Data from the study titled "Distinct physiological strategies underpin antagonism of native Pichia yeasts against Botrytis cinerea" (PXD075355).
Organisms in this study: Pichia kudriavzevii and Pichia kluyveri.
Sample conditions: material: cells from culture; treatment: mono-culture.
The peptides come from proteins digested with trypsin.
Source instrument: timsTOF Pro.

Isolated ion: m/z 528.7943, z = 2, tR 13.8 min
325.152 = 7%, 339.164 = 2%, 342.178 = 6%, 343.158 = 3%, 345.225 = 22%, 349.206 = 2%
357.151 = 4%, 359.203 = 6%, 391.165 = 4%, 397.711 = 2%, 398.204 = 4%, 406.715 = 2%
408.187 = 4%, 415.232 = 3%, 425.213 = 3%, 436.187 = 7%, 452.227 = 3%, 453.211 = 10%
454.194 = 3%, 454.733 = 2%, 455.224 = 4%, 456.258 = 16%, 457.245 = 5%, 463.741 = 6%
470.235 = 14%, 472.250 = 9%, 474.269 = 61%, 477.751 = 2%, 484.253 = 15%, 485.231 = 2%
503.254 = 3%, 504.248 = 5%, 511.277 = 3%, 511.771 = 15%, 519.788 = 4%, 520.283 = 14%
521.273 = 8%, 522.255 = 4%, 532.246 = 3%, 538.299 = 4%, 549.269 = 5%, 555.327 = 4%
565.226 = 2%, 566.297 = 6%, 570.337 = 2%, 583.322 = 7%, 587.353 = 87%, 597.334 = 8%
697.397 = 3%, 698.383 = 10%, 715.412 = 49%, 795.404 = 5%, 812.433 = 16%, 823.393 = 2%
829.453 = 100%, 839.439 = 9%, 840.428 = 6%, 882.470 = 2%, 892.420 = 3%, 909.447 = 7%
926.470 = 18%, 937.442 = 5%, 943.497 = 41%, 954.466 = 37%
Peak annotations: 345.225 y3 +GIR, 474.269 y4 +E, 587.353 y5 +I, 715.412 y6 +Q, 829.453 y7 +N, 415.232 y7++, 943.497 y8 +N, 472.250 y8++, 342.178 b3 +LNN, 470.235 b4 +Q, 583.322 b5 +I, 882.470 b8 +EGI, 456.258 y4-H2O, 457.245 y4-NH3, 697.397 y6-H2O, 698.383 y6-NH3, 349.206 y6-H2O++, 812.433 y7-NH3, 406.715 y7-NH3++, 926.470 y8-NH3, 463.741 y8-NH3++, 325.152 b3-NH3, 452.227 b4-H2O, 453.211 b4-NH3, 566.297 b5-NH3, 555.327 a5, 519.788 precursor-H2O++, 520.283 precursor-NH3++, 357.151 internal NNQ
Candidate sequences:
* LNNQIEGIR (99%)
Molecular formula: C44H77N15O15
Monoisotopic mass: 1055.5724 Da
Precursor error: +1.6 ppm
Matched intensity: 72%
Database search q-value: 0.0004
Neutral mass: 1055.574 Da
Order not shown by the fragments: G7-I8